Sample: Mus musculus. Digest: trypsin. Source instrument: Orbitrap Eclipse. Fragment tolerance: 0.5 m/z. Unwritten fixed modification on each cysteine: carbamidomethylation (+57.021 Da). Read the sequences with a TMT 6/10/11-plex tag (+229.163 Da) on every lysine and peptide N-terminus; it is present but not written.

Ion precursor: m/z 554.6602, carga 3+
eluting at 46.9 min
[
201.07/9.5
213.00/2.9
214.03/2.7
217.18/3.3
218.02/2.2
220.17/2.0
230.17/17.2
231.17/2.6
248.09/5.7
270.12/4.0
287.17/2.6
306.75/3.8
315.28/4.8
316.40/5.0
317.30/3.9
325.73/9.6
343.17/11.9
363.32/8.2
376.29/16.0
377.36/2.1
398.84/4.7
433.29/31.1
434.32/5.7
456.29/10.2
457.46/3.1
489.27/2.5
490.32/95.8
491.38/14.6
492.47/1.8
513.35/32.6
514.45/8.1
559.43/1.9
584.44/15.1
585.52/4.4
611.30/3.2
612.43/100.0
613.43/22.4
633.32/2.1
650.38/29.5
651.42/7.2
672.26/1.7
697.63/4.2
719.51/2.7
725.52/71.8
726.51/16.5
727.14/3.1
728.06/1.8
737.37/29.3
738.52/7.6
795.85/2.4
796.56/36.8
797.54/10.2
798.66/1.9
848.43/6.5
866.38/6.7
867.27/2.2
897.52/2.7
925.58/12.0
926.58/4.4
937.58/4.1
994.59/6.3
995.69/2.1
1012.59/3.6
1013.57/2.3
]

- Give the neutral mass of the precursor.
  The value is 1660.959 Da, the product of (m/z − 1.00728) and 3.

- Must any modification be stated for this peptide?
  No modifications to list.

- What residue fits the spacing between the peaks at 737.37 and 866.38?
  The difference is 129.01, which corresponds to glutamate (E), residue mass 129.04.

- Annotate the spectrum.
  376.29: y1; 433.29: y2; 217.18: y2++; 490.32: y3; 650.38: y4; 325.73: y4++; 737.37: y5; 866.38: y6; 937.58: y7; 343.17: b1; 456.29: b2; 513.35: b3; 612.43: b4; 725.52: b5; 363.32: b5++; 796.56: b6; 398.84: b6++; 925.58: b7; 1012.59: b8; 633.32: y4-NH3; 848.43: y6-H2O; 994.59: b8-H2O; 315.28: a1; 584.44: a4; 377.36: y1 13C; 434.32: y2 13C; 457.46: b2 13C; 491.38: y3 13C; 514.45: b3 13C; 613.43: b4 13C; 726.51: b5 13C; 738.52: y5 13C; 797.54: b6 13C; 867.27: y6 13C; 926.58: b7 13C; 995.69: b8-H2O 13C; 1013.57: b8 13C

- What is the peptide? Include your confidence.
  LLGVLAESCGGK (prob. 99%)

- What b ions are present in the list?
  b1, b2, b3, b4, b5, b6, b7 and b8.

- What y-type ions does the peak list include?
  y1, y2, y3, y4, y5, y6 and y7.

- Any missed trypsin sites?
  Missed cleavages: none.

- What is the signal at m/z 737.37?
  At m/z 737.37: y5, corresponding to the last 5 residues (SCGGK), charge 1+.